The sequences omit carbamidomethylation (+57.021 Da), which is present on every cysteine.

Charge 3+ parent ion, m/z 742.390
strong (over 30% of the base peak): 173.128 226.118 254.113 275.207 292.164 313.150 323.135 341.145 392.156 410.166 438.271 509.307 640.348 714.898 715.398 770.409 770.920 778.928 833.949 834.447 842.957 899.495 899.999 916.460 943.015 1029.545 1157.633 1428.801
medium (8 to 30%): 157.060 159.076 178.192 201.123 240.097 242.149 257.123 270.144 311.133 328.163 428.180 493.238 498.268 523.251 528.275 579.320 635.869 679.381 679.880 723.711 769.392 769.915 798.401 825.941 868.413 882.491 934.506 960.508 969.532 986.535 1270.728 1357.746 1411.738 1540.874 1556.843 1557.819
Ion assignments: 275.21 y2 | 438.27 y3 | 509.31 y4 | 640.35 y5 | 769.39 y6 | 916.46 y7 | 1029.55 y8 | 1157.63 y9 | 579.32 y9++ | 1270.73 y10 | 635.87 y10++ | 1357.75 y11 | 679.38 y11++ | 1428.80 y12 | 714.90 y12++ | 1556.84 y13 | 778.93 y13++ | 842.96 y14++ | 899.50 y15++ | 943.02 y16++ | 986.54 y17++ | 254.11 b3 | 341.15 b4 | 428.18 b5 | 868.41 b9 | 769.92 y13-H2O++ | 770.41 y13-NH3++ | 833.95 y14-H2O++ | 834.45 y14-NH3++ | 934.51 y16-NH3++ | 323.14 b4-H2O | 410.17 b5-H2O | 523.25 b6-H2O | 226.12 a3 | 313.15 a4 | 159.08 AS internal | 173.13 SL-CO internal | 201.12 SL internal | 242.15 LQ internal | 257.12 QQ internal | 292.16 YK internal | 328.16 QQA internal | 679.88 y11++ isotope | 715.40 y12++ isotope | 900.00 y15++ isotope
Assignment: (pyro)-QAASSLQQASLKLFEMAYKK
P(correct): 99%
PTMs: cyclisation to pyroglutamate on the N-terminus
Elemental formula: C100H161N25O30S
Calculated mass: 2224.1562 Da
Matched intensity: 82%
Bonds covered: 16 of 19
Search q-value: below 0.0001
Protein's organism: Homo sapiens
Observed mass: 2224.148 Da
Residues whose order the peaks leave open: Q1-A3

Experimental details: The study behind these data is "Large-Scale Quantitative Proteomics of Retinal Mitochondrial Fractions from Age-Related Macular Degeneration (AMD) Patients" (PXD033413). The origin of the sample is Homo sapiens. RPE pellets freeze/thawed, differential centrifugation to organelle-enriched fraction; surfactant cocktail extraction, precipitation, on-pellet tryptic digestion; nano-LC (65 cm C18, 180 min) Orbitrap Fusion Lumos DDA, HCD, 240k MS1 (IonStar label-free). Conditions of this sample: material: retinal pigment epithelium, organelle-enriched fraction; clinical group: no AMD (Minnesota Grading System stage 1). Protease for the digest: trypsin. Which instrument? Orbitrap Fusion Lumos.